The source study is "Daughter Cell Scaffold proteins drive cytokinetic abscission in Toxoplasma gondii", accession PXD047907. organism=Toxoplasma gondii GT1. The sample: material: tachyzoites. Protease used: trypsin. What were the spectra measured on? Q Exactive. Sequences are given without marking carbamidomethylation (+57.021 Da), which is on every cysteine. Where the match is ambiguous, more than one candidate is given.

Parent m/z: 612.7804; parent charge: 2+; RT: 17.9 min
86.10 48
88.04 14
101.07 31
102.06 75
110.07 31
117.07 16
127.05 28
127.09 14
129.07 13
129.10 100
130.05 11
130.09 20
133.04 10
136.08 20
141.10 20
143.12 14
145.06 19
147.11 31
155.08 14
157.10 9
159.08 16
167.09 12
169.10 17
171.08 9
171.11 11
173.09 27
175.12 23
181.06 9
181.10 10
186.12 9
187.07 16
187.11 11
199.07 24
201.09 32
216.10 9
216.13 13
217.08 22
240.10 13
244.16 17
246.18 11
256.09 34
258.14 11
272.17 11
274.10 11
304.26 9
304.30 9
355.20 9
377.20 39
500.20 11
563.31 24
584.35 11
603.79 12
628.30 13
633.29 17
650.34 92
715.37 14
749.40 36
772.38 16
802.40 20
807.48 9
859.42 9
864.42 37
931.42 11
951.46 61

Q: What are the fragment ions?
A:
147.11,y1
377.20,y3
563.31,y5
650.34,y6
749.40,y7
864.42,y8
951.46,y9
145.06,b2
274.10,b3
129.10,y1-H2O
130.09,y1-NH3
258.14,y2-H2O
127.05,b2-H2O
256.09,b3-H2O
117.07,a2
88.04,imm. D
102.06,imm. E

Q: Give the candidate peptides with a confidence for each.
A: GSESDVSSVTEK - 0.99

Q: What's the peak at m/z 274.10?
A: The peak at m/z 274.10 is assigned to b3, which represents the first 3 residues (GSE), charge 1+.

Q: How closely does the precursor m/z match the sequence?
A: The calculated m/z is 612.7831, so the error is -4.5 ppm.